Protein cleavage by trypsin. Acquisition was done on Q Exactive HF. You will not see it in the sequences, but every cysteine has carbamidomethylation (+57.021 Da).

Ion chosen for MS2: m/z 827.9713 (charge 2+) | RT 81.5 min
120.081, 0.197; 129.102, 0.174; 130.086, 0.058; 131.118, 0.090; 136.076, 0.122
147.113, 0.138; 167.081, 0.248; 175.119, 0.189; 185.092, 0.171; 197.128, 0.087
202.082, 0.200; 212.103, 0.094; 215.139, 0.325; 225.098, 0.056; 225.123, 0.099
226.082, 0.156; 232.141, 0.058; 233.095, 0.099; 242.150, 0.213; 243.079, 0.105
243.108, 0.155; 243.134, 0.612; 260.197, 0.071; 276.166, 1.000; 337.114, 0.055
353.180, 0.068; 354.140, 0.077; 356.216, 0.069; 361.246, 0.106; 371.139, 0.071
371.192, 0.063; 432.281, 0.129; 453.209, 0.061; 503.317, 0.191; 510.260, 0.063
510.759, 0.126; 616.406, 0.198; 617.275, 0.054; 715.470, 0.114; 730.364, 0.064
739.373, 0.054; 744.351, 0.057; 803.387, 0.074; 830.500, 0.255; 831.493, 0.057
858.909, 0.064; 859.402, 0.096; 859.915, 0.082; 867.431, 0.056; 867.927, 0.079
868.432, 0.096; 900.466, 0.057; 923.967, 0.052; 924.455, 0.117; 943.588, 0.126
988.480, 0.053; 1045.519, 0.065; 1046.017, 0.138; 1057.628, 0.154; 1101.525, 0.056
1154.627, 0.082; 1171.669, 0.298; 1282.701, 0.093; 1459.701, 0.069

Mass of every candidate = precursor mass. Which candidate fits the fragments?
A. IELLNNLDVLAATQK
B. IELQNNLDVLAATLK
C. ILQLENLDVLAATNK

Option B. Compare the matched b and y ions: 3 for A, 13 for B and 1 for C.

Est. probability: 99%
Annotated peaks:
y(1)-H2O	129.10
y(1)-NH3	130.09
y(1)	147.11
a(2)	215.14
b(2)-H2O	225.12
b(2)	243.13
y(2)	260.20
internal ELQ-H2O	353.18
b(3)	356.22
y(3)	361.25
internal ELQ	371.19
y(4)	432.28
y(5)	503.32
y(6)	616.41
y(7)	715.47
y(8)	830.50
y(9)	943.59
y(10)	1057.63
y(11)-NH3	1154.63
y(11)	1171.67
y(12)-NH3	1282.70